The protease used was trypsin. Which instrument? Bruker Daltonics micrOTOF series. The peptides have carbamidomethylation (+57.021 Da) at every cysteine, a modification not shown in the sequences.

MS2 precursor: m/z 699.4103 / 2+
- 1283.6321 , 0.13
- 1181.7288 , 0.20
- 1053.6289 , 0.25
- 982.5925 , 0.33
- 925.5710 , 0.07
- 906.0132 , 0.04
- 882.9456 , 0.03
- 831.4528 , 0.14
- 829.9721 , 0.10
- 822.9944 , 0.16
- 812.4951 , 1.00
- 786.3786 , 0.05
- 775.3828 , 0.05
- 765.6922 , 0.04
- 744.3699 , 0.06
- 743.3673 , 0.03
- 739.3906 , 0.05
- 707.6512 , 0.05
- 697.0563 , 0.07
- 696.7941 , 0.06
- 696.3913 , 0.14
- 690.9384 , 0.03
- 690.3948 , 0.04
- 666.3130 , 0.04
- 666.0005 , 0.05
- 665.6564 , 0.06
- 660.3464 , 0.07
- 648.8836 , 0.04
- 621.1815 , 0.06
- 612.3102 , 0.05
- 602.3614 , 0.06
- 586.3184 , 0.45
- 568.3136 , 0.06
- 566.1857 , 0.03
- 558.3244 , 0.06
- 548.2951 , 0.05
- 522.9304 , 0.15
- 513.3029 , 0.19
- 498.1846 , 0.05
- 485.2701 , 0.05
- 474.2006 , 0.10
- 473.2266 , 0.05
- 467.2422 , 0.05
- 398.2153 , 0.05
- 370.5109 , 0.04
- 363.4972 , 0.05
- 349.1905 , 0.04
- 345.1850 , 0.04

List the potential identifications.
TDKAGLPLSVAIGR (prob. 0.99)

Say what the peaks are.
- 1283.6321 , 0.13 [?]
- 1181.7288 , 0.20 [y12]
- 1053.6289 , 0.25 [y11]
- 982.5925 , 0.33 [y10]
- 925.5710 , 0.07 [y9]
- 906.0132 , 0.04 [?]
- 882.9456 , 0.03 [?]
- 831.4528 , 0.14 [?]
- 829.9721 , 0.10 [?]
- 822.9944 , 0.16 [?]
- 812.4951 , 1.00 [y8]
- 786.3786 , 0.05 [?]
- 775.3828 , 0.05 [?]
- 765.6922 , 0.04 [?]
- 744.3699 , 0.06 [?]
- 743.3673 , 0.03 [?]
- 739.3906 , 0.05 [?]
- 707.6512 , 0.05 [?]
- 697.0563 , 0.07 [?]
- 696.7941 , 0.06 [?]
- 696.3913 , 0.14 [?]
- 690.9384 , 0.03 [?]
- 690.3948 , 0.04 [p-H2O 2+]
- 666.3130 , 0.04 [?]
- 666.0005 , 0.05 [?]
- 665.6564 , 0.06 [?]
- 660.3464 , 0.07 [?]
- 648.8836 , 0.04 [y13 2+]
- 621.1815 , 0.06 [?]
- 612.3102 , 0.05 [?]
- 602.3614 , 0.06 [y6]
- 586.3184 , 0.45 [b6]
- 568.3136 , 0.06 [b6-H2O]
- 566.1857 , 0.03 [?]
- 558.3244 , 0.06 [a6]
- 548.2951 , 0.05 [?]
- 522.9304 , 0.15 [?]
- 513.3029 , 0.19 [?]
- 498.1846 , 0.05 [?]
- 485.2701 , 0.05 [?]
- 474.2006 , 0.10 [?]
- 473.2266 , 0.05 [b5]
- 467.2422 , 0.05 [?]
- 398.2153 , 0.05 [?]
- 370.5109 , 0.04 [?]
- 363.4972 , 0.05 [?]
- 349.1905 , 0.04 [?]
- 345.1850 , 0.04 [?]

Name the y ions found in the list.
y6, y8, y9, y10, y11, y12 and y13.

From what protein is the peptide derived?
glucan 1,4-alpha-glucosidase (P43SY_011123, A0AAD5Q4I3, Pythium insidiosum), residues 233 to 246.